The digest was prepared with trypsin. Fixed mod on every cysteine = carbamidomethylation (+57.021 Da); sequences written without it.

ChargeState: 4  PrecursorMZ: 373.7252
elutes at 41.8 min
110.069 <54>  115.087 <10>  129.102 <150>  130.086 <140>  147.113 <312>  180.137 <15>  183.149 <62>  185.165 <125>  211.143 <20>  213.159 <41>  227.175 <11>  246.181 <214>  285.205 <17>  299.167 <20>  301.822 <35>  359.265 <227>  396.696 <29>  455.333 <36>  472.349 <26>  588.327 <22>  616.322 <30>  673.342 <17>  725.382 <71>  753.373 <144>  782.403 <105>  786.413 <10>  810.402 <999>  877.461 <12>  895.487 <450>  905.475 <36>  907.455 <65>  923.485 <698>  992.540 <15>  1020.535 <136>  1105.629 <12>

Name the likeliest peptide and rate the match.
GTRGPFHGIPIIVK, confident, 99%

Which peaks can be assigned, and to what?
147.113: y1+, 246.181: y2+, 359.265: y3+, 180.137: y3++, 472.349: y4+, 285.205: y5++, 616.322: b6+, 753.373: b7+, 810.402: b8+, 923.485: b9+, 1020.535: b10+, 129.102: y1-H2O+, 130.086: y1-NH3+, 396.696: b8-H2O++, 905.475: b9-H2O+, 588.327: a6+, 725.382: a7+, 782.403: a8+, 895.487: a9+, 992.540: a10+, 183.149: internal-IP-CO, 185.165: internal-IV-CO, 211.143: internal-IP, 213.159: internal-IV, 227.175: internal-II, 110.069: imm. H

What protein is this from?
Amidase domain-containing protein (SMACR_07005, A0A8S8ZT19), residues 151 to 164.

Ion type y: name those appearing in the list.
y1, y2, y3, y4 and y5.